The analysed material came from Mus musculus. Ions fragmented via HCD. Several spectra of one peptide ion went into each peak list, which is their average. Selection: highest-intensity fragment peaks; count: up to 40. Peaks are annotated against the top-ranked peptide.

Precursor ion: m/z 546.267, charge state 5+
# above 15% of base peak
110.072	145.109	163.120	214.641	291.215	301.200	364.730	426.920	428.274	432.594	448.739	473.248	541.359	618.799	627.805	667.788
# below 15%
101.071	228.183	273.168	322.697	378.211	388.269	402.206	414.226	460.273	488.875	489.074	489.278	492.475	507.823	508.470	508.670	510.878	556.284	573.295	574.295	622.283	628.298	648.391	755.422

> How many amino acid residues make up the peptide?
A total of 18 residues.

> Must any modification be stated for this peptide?
Yes, the following: an iTRAQ 4-plex tag on the N-terminus, phosphorylation on S7, carbamidomethylation on C9, phosphorylation on T10, an iTRAQ 4-plex tag on K12 and an iTRAQ 4-plex tag on K18.

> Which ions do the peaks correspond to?
imm(Q)	101.071
imm(H)	110.072
whole tag	145.109
y2^2	214.641
b1	273.168
y1	291.215
b6^2	414.226
y2	428.274
y8^3	432.594
b7-H3PO4^2	448.739
b3	473.248
y3	541.359
b4-H2O	556.284
b4	574.295
y8^2	648.391
b10-H3PO4^2	667.788
int. PK(+144.10)EQQ	755.422

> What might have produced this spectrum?
- (+144.10)-QEATPRS(+79.97)PC(+57.02)T(+79.97)PK(+144.10)EQQLHK(+144.10), high, 95%

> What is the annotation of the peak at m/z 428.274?
m/z 428.274 represents y2, namely the last 2 residues (HK), charge 1+.

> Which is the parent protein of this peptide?
Microtubule-associated protein 1A (Map1a, Q9QYR6), residues 1153 to 1170.

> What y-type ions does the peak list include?
y1, y2, y3 and y8.